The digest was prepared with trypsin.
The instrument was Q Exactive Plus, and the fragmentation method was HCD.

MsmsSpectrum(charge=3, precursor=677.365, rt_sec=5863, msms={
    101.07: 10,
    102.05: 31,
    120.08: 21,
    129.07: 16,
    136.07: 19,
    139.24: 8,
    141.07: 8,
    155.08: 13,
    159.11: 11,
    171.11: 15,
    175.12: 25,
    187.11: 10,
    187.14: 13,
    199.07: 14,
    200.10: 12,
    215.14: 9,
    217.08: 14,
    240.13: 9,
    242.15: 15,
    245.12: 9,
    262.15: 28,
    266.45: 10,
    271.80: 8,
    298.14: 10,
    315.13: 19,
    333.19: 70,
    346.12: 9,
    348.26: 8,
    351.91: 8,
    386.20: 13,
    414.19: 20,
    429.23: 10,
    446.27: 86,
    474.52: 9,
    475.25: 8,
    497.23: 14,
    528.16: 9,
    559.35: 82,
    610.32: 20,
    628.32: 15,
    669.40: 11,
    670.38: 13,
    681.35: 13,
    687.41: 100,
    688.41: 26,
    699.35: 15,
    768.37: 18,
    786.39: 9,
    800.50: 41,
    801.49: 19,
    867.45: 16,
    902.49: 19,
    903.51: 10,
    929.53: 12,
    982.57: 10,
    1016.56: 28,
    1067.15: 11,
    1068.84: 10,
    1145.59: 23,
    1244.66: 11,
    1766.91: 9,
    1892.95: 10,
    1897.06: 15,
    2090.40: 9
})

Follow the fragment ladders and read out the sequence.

Neutral mass 2029.073 Da (precursor m/z 677.365, 3+).

y ions, from the C-terminus, starting at water plus a proton (19.018):
y1 175.12: +156.10 = R
y2 262.15: +87.03 = S
y3 333.19: +71.04 = A
y4 446.27: +113.08 = L/I
y5 559.35: +113.08 = L/I
y6 687.41: +128.06 = Q
y7 800.50: +113.09 = L/I
y8 929.53: +129.03 = E
y9 1016.56: +87.03 = S
y10 1145.59: +129.03 = E
y11 1244.66: +99.07 = V
From: last y ion; to: whole peptide (MH+); difference: 785.42 = residues left unassigned

Reading from the N-terminal end, the b series starts at a proton (1.007):
b(n) 129.07: +128.06 = possibly Q, or A + G
b(n) 200.10: +71.03 = A
b(n) 315.13: +115.03 = D
b(n) 414.19: +99.06 = V
b(n) 628.32: +214.13 = possibly L/I + T
b(n) 699.35: +71.03 = A
b(n) 786.39: +87.04 = S

Result: <gap 128.06>ADV<gap 214.13>ASVESELQLLASR, incomplete where a mass is shown. Read L as L or I.

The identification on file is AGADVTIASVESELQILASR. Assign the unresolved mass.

Gap 128.06 -> AG (128.059)
Gap 214.13 -> TI (214.132)
The peptide's calculated mass is 2029.069 Da.

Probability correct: 99%
Labelled peaks: 101.07 -> a_2, 102.05 -> immonium E, 129.07 -> b_2, 159.11 -> internal SV-CO, 175.12 -> y_1, 187.11 -> internal SV, 187.14 -> internal TI-CO, 199.07 -> internal ES-H2O, 200.10 -> b_3, 215.14 -> internal TI, 217.08 -> internal ES, 242.15 -> internal LQ, 245.12 -> y_2-NH3, 262.15 -> y_2, 315.13 -> b_4, 333.19 -> y_3, 346.12 -> internal ESE, 386.20 -> a_5, 414.19 -> b_5, 429.23 -> internal DVTI, 446.27 -> y_4, 497.23 -> b_6-H2O, 559.35 -> y_5, 610.32 -> b_7-H2O, 628.32 -> b_7, 669.40 -> y_6-H2O, 670.38 -> y_6-NH3, 681.35 -> b_8-H2O, 687.41 -> y_6, 699.35 -> b_8, 768.37 -> b_9-H2O, 786.39 -> b_9, 800.50 -> y_7, 867.45 -> b_10-H2O, 929.53 -> y_8, 1016.56 -> y_9, 1145.59 -> y_10, 1244.66 -> y_11